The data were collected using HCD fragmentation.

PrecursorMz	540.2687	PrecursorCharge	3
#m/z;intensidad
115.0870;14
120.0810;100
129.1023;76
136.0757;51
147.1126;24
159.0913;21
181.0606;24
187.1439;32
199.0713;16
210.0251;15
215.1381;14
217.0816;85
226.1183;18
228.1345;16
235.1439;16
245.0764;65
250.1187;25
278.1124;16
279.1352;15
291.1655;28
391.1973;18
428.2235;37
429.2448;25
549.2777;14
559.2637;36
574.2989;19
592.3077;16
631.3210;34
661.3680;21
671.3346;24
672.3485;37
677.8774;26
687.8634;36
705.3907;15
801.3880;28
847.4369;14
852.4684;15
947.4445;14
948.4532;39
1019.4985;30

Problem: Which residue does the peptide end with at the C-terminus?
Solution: Residue: lysine (K).

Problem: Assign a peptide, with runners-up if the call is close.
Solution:
1. DEINKAFELMHSGK - high, 99%

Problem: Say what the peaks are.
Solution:
- 120.08: Imm-F
- 129.10: y1-H2O+
- 147.11: y1+
- 217.08: a2+
- 228.13: int(IN)
- 245.08: b2+
- 291.17: y3+
- 428.22: y4+
- 559.26: y5+
- 574.30: y10++
- 631.32: y11++
- 671.33: b6+
- 672.35: y6+
- 687.86: y12++
- 801.39: y7+
- 947.44: b8+
- 948.45: y8+
- 1019.50: y9+

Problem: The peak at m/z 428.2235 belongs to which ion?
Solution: Identity of m/z 428.2235: y4+ - the last 4 residues (HSGK), charge 1+.

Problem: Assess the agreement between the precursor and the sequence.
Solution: theoretical_mz=540.2680; error=+1.3 ppm.

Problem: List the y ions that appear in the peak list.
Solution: y1, y3, y4, y5, y6, y7, y8, y9, y10, y11 and y12.

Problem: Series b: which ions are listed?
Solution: b2, b6 and b8.